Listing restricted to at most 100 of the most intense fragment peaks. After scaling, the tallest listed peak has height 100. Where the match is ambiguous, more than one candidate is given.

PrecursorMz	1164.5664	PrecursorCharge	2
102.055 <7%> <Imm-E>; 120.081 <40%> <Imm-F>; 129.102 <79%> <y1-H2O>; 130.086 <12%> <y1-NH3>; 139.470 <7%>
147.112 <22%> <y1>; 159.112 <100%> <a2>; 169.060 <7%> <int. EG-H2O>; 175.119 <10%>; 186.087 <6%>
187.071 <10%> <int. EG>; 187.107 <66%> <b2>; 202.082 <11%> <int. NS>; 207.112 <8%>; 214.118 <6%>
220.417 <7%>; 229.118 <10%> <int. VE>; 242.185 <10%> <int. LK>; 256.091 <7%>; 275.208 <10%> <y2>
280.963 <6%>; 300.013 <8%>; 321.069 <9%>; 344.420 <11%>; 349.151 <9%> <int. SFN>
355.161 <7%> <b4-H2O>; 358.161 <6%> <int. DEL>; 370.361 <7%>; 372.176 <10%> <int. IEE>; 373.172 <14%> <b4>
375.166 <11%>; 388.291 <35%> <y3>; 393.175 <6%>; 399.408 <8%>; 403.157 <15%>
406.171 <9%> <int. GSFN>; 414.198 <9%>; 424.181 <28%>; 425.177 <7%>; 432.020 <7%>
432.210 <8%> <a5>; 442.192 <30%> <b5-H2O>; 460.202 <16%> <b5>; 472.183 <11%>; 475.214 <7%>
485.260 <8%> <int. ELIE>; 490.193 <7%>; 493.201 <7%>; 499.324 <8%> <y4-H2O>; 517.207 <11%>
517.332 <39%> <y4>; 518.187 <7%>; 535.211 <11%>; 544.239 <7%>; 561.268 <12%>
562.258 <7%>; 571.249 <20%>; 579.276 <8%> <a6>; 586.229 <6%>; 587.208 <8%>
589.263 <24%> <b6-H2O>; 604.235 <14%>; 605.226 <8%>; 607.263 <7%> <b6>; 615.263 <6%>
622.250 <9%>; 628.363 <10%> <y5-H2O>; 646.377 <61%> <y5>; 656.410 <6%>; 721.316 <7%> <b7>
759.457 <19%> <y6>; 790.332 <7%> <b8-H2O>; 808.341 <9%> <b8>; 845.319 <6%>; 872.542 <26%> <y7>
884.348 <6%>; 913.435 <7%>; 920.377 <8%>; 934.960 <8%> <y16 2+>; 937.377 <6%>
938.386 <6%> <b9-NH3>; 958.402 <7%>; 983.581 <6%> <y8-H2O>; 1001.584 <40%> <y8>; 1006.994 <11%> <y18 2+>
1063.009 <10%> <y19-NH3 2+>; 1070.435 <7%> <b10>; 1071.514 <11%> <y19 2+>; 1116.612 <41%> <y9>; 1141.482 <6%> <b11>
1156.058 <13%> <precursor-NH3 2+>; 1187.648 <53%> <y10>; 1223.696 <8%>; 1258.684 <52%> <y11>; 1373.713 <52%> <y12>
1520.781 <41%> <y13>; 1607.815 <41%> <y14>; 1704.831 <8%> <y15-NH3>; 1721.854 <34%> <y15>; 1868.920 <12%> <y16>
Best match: SVEGSFNSFDAADELIEELKK (confidence 99%)
Modified residues: none
Molecular formula: C102H158N24O38
Monoisotopic mass: 2327.1169 Da
Precursor mass error: +0.6 ppm
Share of listed intensity explained: 75%
Protein match: Primer terminal protein (3, P03681)
Stretches of unproven order: S1-V2

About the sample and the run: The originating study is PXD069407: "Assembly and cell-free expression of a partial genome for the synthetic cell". Sample details: material: cell-free expression reaction (PURE system); time: 16 h at 37 °C; extract: tryptic digest. The peptides come from proteins digested with trypsin. Source instrument: Q Exactive.